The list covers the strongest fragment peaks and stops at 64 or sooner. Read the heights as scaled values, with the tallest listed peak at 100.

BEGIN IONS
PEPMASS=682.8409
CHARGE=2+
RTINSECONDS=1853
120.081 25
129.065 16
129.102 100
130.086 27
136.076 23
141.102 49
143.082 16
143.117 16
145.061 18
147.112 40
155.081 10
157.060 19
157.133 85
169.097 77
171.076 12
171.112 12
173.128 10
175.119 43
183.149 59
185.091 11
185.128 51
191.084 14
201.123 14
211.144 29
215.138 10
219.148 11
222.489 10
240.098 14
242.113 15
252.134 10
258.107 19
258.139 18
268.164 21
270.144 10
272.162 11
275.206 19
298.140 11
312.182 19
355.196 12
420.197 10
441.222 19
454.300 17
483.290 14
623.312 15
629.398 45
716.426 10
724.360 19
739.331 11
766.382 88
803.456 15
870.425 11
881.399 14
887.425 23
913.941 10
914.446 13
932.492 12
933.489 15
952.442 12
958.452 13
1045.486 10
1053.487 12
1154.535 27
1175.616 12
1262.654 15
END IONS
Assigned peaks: y1 +R at 175.119, y2 +H at 312.182, y3 +E at 441.222, y6 +PID at 766.382, y7 +D at 881.399, y8 +A at 952.442, y9 +T at 1053.487, y10 +T at 1154.535, b2 +PL at 211.144, a2 at 183.149
Candidates, best first: {"PLTTADPIDEHR": 0.99}
Formula: C58H93N17O21; Precursor mass error: -4.4 ppm; Intensity explained: 22%; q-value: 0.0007; Taxon: Mus musculus; Precursor neutral mass: 1363.667 Da

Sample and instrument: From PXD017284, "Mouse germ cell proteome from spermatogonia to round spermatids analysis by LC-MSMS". The sample analysed here came from Mus musculus. The sample: material: male germ cells; time: round spermatids; fraction: fraction 1. The peptides come from proteins digested with trypsin. Data were collected with HCD fragmentation on Q Exactive HF.